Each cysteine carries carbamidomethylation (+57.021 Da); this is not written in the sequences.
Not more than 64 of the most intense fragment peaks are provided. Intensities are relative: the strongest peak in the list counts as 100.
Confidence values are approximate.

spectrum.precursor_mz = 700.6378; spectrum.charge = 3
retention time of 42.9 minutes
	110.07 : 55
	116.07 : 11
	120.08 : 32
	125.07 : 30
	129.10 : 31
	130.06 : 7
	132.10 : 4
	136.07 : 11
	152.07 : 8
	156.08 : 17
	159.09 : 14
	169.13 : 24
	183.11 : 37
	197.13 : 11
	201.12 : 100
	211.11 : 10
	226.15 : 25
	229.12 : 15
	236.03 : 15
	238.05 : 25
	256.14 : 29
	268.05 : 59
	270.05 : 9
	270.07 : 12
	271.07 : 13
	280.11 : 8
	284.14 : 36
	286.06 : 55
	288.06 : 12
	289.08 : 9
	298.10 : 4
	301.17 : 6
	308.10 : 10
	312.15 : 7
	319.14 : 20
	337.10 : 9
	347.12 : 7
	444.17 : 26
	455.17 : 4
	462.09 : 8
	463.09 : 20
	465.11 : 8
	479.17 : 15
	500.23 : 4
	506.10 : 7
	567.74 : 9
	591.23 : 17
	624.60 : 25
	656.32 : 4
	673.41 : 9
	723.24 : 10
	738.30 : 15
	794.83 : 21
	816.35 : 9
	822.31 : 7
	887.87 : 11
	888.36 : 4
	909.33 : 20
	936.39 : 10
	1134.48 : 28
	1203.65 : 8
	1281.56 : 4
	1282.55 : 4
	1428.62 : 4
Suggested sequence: EVPWCFFPKSVEDCHY
Est. probability: 99%
Mass error: -0.1 ppm; Bonds covered: 11 of 15; Species: Homo sapiens
Labelled peaks: 110.07 Imm-H, 120.08 Imm-F, 136.07 Imm-Y, 159.09 Imm-W, 201.12 a2, 211.11 b2-H2O, 229.12 b2, 319.14 y2, 444.17 int. PWC, 455.17 y7^2+, 479.17 y3, 567.74 y9^2+, 591.23 int. PWCF, 624.60 y14^3+, 656.32 int. PKSVED, 723.24 y5, 738.30 int. PWCFF, 794.83 y12^2+, 822.31 y6, 887.87 y13^2+, 909.33 y7, 936.39 y14^2+, 1134.48 y9, 1281.56 y10, 1428.62 y11

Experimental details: The sample was obtained from Homo sapiens. The sample: material: urine; clinical group: healthy; extract: endogenous peptide fraction (ultrafiltrate); fraction: fraction 7-9; method: LC-MS/MS, Q Exactive. Ions fragmented via HCD.